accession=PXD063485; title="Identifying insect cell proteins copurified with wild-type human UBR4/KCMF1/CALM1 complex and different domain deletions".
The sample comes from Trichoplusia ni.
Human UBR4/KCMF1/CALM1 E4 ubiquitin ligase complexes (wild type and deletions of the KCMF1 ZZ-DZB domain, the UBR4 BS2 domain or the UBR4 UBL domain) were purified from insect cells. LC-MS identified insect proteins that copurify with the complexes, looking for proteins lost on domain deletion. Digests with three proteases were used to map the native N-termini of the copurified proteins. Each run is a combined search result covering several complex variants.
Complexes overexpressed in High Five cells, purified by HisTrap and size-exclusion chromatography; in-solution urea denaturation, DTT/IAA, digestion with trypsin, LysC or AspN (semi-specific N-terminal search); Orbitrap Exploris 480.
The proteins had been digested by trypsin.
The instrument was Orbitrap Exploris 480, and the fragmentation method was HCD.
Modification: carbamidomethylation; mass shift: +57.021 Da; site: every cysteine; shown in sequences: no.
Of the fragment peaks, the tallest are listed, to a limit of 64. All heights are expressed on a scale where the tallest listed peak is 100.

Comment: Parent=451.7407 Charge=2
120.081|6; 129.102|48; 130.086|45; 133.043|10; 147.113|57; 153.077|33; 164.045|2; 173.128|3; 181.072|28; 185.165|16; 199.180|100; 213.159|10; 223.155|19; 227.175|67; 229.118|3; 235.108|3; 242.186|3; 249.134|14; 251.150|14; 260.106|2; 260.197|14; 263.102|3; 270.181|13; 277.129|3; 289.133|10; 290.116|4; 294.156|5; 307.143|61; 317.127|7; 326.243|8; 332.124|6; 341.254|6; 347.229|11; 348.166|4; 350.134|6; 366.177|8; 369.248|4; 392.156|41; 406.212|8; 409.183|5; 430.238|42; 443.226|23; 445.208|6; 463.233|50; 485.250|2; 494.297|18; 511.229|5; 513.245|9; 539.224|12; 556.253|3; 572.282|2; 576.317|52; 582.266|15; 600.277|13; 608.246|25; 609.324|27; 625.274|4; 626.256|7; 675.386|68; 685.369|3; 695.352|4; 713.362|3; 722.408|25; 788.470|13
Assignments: {"y1": 147.113, "y2": 260.197, "y3": 347.229, "y4": 494.297, "y5": 609.324, "y6": 722.408, "b1": 181.072, "b2": 294.156, "b3": 409.183, "b4": 556.253, "y1-H2O": 129.102, "y1-NH3": 130.086, "y2-H2O": 242.186, "b5-H2O": 625.274, "a1": 153.077, "precursor-NH3 2+": 443.226, "internal-DFS-H2O": 332.124, "internal-DFS": 350.134, "imm. F": 120.081}
Top candidate: (carb)-HIDFSLK
Conf.: 90%
Modified residues: carbamylation on the N-terminus; Elemental formula: C41H63N11O12; Calculated monoisotopic mass: 901.4658 Da; Precursor mass error: +1.2 ppm; Backbone bonds with an ion: 6 of 6; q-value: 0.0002; Protein match: Small ribosomal subunit protein uS4 (LOC113502023, A0A7E5WFJ6); Residues: 157-163